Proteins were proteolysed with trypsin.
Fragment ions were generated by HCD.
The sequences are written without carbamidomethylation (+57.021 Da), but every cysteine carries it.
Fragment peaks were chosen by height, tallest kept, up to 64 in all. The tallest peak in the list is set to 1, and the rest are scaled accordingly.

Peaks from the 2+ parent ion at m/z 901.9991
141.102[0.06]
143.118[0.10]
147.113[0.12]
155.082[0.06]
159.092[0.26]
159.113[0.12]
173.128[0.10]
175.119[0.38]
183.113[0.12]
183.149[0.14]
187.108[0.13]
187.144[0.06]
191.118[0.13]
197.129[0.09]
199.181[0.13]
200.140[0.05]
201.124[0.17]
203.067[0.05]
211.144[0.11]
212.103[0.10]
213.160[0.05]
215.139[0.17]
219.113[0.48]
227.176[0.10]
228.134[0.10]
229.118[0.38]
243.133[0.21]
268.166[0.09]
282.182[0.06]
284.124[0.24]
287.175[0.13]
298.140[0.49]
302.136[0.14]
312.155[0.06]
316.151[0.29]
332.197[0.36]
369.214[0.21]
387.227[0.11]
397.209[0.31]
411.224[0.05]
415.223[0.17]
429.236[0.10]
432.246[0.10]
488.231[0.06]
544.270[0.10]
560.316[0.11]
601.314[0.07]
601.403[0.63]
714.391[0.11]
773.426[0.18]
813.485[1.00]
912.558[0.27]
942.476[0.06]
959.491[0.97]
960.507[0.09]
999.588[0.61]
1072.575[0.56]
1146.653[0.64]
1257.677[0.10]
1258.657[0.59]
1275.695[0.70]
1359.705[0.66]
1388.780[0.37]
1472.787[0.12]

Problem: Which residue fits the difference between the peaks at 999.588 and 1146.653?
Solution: gap=147.065; residue=phenylalanine (F); residue mass=147.068

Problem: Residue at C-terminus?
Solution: Arginine, R.

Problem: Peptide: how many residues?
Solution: Number of residues: 16.

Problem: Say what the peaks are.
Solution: 175.12 = y1 | 601.40 = y5 | 813.49 = y7 | 912.56 = y8 | 999.59 = y9 | 1146.65 = y10 | 1275.70 = y11 | 1388.78 = y12 | 229.12 = b2 | 316.15 = b3 | 415.22 = b4 | 1257.68 = y11-H2O | 298.14 = b3-H2O | 397.21 = b4-H2O | 201.12 = a2 | 387.23 = a4 | 159.11 = int SV-CO | 187.11 = int SV | 197.13 = int VP | 199.18 = int LL-CO | 203.07 = int DS | 213.16 = int VI | 215.14 = int IE-CO | 227.18 = int LL | 243.13 = int IE | 284.12 = int DSV-H2O | 302.14 = int DSV | 312.16 = int VPD | 429.24 = int SVIE

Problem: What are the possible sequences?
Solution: LDSVIEFSVPDSLLIR
Probability: 99%
Close rivals: none

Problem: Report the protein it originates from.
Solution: Adenylate kinase 2, mitochondrial (AK2, F6XJN4), residues 124 to 139.

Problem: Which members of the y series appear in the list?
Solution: y1, y5, y7, y8, y9, y10, y11 and y12.